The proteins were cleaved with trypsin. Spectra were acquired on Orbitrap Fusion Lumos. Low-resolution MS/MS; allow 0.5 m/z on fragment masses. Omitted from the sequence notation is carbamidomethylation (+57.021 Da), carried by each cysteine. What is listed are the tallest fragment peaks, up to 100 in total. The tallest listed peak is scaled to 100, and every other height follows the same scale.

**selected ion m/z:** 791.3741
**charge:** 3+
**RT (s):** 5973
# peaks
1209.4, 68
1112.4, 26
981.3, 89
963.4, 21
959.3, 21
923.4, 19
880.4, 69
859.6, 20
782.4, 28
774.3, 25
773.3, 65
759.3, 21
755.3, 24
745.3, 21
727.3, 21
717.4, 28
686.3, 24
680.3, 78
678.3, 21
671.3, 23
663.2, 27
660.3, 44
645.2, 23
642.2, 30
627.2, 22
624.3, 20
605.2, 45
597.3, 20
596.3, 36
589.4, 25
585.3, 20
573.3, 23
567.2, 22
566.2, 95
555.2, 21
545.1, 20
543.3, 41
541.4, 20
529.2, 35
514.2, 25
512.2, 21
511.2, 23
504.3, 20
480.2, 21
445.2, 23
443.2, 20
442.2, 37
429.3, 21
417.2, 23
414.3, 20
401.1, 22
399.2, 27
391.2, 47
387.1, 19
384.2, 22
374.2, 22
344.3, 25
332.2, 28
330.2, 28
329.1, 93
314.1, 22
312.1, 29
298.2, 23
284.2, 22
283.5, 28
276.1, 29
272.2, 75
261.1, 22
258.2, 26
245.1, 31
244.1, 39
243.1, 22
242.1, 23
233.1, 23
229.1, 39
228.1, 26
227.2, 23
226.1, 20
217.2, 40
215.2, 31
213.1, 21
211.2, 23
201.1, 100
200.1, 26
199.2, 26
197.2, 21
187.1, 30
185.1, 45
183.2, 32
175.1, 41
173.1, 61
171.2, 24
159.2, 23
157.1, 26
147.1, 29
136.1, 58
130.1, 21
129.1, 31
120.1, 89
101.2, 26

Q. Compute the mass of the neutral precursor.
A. The value is 2371.100 Da, the product of (m/z − 1.00728) and 3.

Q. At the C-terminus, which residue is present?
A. R, arginine.

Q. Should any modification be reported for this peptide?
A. None to report.

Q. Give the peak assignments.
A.
175.1,y(1)
566.2,y(4)
680.3,y(5)
880.4,y(7)
981.3,y(8)
1112.4,y(9)
1209.4,y(10)
605.2,y(10)^2
727.3,y(12)^2
201.1,b(2)
329.1,b(3)
442.2,b(4)
529.2,b(5)
660.3,b(6)
773.3,b(7)
157.1,y(1)-H2O
312.1,b(3)-NH3
511.2,b(5)-H2O
642.2,b(6)-H2O
755.3,b(7)-H2O
173.1,a(2)
745.3,a(7)
663.2,y(5)-NH3 or y(11)^2
120.1,Imm-F
136.1,Imm-Y
567.2,y(4)+i
774.3,b(7)+i

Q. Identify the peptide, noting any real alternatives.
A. AEQISMIFQDPMTSLNPYMR (confidence 0.99)

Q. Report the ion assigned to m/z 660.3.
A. The identity of the m/z 660.3 peak is b(6): the first 6 residues (AEQISM), charge 1+.

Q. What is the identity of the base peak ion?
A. The m/z 201.1 peak is b(2), meaning the first 2 residues (AE), charge 1+.

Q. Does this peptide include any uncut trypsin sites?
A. No, none.

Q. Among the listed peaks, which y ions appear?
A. y1, y4, y5, y7, y8, y9, y10 and y12.